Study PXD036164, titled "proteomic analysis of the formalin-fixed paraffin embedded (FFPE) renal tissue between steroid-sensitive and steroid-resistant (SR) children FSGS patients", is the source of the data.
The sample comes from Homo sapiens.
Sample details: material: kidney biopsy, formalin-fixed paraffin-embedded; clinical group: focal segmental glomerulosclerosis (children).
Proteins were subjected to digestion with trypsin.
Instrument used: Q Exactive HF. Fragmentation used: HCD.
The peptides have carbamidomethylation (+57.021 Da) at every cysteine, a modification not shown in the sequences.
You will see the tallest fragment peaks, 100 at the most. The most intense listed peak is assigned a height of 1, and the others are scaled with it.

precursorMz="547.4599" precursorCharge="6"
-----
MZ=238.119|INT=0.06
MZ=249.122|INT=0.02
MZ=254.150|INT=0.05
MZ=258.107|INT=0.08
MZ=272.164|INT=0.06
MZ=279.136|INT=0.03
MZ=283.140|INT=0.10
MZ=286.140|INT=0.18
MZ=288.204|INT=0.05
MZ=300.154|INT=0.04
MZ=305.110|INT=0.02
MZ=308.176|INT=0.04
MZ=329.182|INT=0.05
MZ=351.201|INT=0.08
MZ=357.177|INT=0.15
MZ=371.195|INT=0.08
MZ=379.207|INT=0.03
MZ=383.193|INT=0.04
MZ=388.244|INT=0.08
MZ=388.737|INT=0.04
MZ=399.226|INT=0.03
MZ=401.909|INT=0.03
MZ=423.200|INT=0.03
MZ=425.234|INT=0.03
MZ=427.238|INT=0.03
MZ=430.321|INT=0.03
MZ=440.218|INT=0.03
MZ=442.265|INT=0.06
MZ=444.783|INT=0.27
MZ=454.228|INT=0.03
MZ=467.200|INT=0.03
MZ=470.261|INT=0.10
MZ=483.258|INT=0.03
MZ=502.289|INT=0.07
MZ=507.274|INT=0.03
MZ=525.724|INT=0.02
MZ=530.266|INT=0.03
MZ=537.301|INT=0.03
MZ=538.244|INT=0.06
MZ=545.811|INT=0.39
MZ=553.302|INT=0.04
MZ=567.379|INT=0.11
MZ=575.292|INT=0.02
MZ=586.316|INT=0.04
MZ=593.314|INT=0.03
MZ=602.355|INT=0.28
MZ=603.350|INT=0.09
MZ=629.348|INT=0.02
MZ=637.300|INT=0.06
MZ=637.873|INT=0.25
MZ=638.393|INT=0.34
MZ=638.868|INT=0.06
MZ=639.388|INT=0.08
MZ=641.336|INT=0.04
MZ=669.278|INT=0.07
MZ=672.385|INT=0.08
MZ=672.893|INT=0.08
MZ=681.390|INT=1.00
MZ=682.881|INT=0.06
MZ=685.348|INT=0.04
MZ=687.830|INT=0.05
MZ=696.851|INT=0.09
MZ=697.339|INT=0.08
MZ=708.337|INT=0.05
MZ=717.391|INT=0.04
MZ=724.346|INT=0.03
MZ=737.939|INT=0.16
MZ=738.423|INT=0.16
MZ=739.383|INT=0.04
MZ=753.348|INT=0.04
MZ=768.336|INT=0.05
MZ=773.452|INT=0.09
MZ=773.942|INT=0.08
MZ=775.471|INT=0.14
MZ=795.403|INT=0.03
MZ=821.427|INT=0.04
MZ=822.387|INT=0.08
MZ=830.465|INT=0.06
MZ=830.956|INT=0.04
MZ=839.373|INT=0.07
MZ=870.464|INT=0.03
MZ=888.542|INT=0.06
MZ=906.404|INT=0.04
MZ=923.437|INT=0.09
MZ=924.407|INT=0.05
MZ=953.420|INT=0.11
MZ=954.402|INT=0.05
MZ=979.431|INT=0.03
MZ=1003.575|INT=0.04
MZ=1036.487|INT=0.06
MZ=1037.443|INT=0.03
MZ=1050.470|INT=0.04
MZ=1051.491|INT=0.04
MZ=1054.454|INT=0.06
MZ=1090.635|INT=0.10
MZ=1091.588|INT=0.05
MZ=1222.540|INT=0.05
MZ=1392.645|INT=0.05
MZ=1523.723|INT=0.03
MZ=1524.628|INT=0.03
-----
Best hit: VADALTNAVAHVDDMPNALSALSDLHAHK[Methyl]LR - good, 90%
PTMs: methylation on K29 | Formula: C141H231N43O45S | Calculated monoisotopic mass: 3278.6830 Da | Error: +10.0 ppm | Explained intensity: 58% | Bond coverage: 19 of 30 | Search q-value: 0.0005 | Protein match: Hemoglobin subunit alpha (HBA1, P69905) | Residues: 63-93 | Observed mass: 3278.716 Da
Fragment assignments: 254.150 [int. ALS-H2O]; 258.107 [int. ADA]; 272.164 [int. ALS]; 283.140 [int. PNA]; 286.140 [b3+]; 288.204 [y2+]; 300.154 [int. DAL]; 329.182 [a4+]; 357.177 [b4+]; 371.195 [int. ADAL]; 388.244 [y6++]; 401.909 [y10+++]; 423.200 [int. AHVD]; 430.321 [y3+]; 442.265 [a5+]; 444.783 [y7++]; 470.261 [b5+]; 483.258 [int. PNALS]; 502.289 [y8++]; 537.301 [y9-NH3++]; 545.811 [y9++]; 553.302 [b6-H2O+]; 567.379 [y4+]; 602.355 [y10++]; 629.348 [y11-NH3++]; 637.873 [y11++]; 672.385 [y12-H2O++]; 681.390 [y12++]; 685.348 [b7+]; 687.830 [b14-H2O++]; 696.851 [b14++]; 737.939 [y13++]; 753.348 [b15-H2O++]; 773.452 [y14++]; 775.471 [y6+]; 830.465 [y15++]; 870.464 [y16-NH3++]; 888.542 [y7+]; 1003.575 [y8+]; 1523.723 [b15+]